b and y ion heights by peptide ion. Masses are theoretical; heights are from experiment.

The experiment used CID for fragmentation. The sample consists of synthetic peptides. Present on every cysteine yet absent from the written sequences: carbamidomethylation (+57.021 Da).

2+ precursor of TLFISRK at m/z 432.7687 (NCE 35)
147.113	1 y1
215.139	25 b2
303.214	1 y2
325.703	41 y5 2+
362.207	12 b3
382.245	8 y6 2+
390.246	21 y3
503.330	28 y4
650.398	100 y5
718.425	4 b6

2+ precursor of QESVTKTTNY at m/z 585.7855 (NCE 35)
182.081	24 y1
258.108	14 b2
296.124	18 y2
345.140	4 b3
397.172	9 y3
413.719	2 y7 2+
438.227	10 b8 2+
444.209	9 b4
457.235	7 y8 2+
495.249	72 b9 2+
498.219	14 y4
545.257	14 b5
626.314	41 y5
673.352	3 b6
727.362	100 y6
774.399	2 b7
826.430	15 y7
875.447	9 b8
913.463	39 y8
989.490	6 b9

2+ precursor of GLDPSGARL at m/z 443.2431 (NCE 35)
171.113	24 b2
286.140	58 b3
288.203	4 y2
300.677	63 y6 2+
358.190	51 y7 2+
359.240	19 y3
377.696	6 b8 2+
383.193	3 b4
416.262	6 y4
470.225	3 b5
503.294	6 y5
527.246	1 b6
598.283	3 b7
600.346	100 y6
715.373	47 y7
754.384	3 b8

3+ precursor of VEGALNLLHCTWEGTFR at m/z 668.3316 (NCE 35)
229.118	5 b2
286.140	1 b3
357.177	1 b4
480.257	8 y4
597.261	3 y9 2+
604.808	2 b11 2+
609.299	8 y5
653.803	4 y10 2+
697.388	3 b7
710.346	1 y11 2+
762.369	5 b13 2+
767.367	10 y12 2+
795.378	4 y6
823.909	15 y13 2+
859.428	3 y14 2+
887.938	100 y15 2+
952.460	11 y16 2+

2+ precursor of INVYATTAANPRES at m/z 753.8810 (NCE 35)
228.134	1 b2
327.203	5 b3
391.194	4 y3
473.733	5 y9 2+
488.246	100 y4
490.266	6 b4
509.252	5 y10 2+
561.303	7 b5
590.783	3 y11 2+
602.289	49 y5
636.838	10 b12 2+
640.318	7 y12 2+
662.351	6 b6
673.326	40 y6
697.339	4 y13 2+
701.360	28 b13 2+
744.363	15 y7
763.398	2 b7
834.436	15 b8
845.411	12 y8
905.473	26 b9
946.459	14 y9
1017.496	9 y10
1019.516	51 b10
1116.568	1 b11
1180.559	14 y11
1272.670	5 b12
1279.628	5 y12

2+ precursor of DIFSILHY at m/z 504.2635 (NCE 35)
182.081	8 y1
229.118	39 b2
319.140	12 y2
376.187	12 b3
390.208	15 y6 2+
413.727	6 b7 2+
432.224	31 y3
446.750	2 y7 2+
463.219	8 b4
545.308	23 y4
576.303	11 b5
632.340	34 y5
689.387	5 b6
779.409	100 y6
826.446	15 b7

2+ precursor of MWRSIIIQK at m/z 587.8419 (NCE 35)
275.171	11 y2
318.127	2 b2
388.255	18 y3
394.218	3 b6 2+
429.282	1 y7 2+
450.760	3 b7 2+
474.228	9 b3
501.340	10 y4
514.789	4 b8 2+
522.322	3 y8 2+
561.260	4 b4
614.424	1 y5
674.344	18 b5
701.456	7 y6
787.428	74 b6
857.557	5 y7
900.512	100 b7
1028.571	61 b8

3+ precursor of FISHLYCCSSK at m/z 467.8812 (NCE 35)
234.145	2 y2
261.160	5 b2
321.177	1 y3
459.196	3 y7 2+
481.208	2 y4
485.251	1 b4
527.726	2 y8 2+
571.242	100 y9 2+
627.784	18 y10 2+
641.238	4 y5
804.302	3 y6
917.386	3 y7

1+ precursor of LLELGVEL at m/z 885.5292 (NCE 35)
356.218	5 b3
417.234	2 y4
469.302	11 b4
526.324	10 b5
530.318	22 y5
625.392	100 b6
659.361	16 y6
754.435	91 b7
772.445	3 y7

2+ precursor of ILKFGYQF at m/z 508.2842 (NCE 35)
166.086	7 y1
227.175	20 b2
294.145	3 y2
355.270	4 b3
425.745	25 b7 2+
451.742	1 y7 2+
457.208	4 y3
502.339	2 b4
559.360	3 b5
661.298	20 y5
722.424	11 b6
789.393	100 y6
850.482	24 b7
902.477	13 y7

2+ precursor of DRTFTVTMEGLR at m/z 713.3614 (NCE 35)
272.135	2 b2
345.224	9 y3
474.267	1 y4
605.308	2 y5
655.848	100 y11 2+
706.355	7 y6
805.424	4 y7
821.415	1 b7
906.471	6 y8
952.456	2 b8
1053.540	6 y9
1081.498	9 b9
1138.520	3 b10
1154.587	8 y10
1251.604	4 b11

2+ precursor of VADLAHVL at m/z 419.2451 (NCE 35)
132.102	1 y1
171.113	32 b2
231.170	2 y2
286.140	14 b3
334.192	1 y6 2+
353.698	6 b7 2+
368.229	5 y3
399.224	9 b4
439.266	23 y4
470.261	3 b5
552.350	13 y5
607.320	4 b6
667.377	100 y6
706.388	6 b7
738.414	16 y7